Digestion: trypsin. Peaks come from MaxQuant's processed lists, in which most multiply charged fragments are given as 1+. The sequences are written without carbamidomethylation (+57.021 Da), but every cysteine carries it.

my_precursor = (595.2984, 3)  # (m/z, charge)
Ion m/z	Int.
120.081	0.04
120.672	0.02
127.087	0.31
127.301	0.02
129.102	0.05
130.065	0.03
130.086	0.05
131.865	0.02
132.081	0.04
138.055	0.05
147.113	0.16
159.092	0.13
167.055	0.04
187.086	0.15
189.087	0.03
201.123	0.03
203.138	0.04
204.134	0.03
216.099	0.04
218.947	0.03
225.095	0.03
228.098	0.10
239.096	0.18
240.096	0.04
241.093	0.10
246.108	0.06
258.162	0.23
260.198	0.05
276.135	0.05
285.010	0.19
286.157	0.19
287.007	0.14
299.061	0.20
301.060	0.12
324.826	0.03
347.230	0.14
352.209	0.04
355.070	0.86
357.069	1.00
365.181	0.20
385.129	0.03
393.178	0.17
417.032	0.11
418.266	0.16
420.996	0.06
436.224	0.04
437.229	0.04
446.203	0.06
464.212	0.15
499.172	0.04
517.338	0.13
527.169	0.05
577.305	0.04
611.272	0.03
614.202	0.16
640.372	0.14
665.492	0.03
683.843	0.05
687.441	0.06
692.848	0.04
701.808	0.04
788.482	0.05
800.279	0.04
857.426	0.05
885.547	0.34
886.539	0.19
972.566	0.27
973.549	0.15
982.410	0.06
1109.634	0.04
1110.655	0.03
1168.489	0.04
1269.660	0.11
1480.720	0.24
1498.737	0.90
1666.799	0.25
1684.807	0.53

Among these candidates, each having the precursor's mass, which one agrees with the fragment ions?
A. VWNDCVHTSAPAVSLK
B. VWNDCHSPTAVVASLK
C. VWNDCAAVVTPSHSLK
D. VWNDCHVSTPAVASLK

B, i.e. VWNDCHSPTAVVASLK.

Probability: 99%
Peak labels: y14 (1498.737), y15 (1684.807), y9 (885.547), y10 (972.566), y15-H2O (1666.799), y14-H2O (1480.720), a2 (258.162), b2 (286.157), y4 (418.266), y1 (147.113), y3 (347.230), y5 (517.338), immonium W (159.092), y12 (1269.660), y7 (687.441), y1-NH3 (130.086), y13-H2O²⁺ (683.843), y2 (260.198), int(NDCH) (527.169), y1-H2O (129.102), y8 (788.482), y11 (1109.634), y13²⁺ (692.848), b10 (1168.489), int(CHS) (385.129), y4-NH3²⁺ (201.123)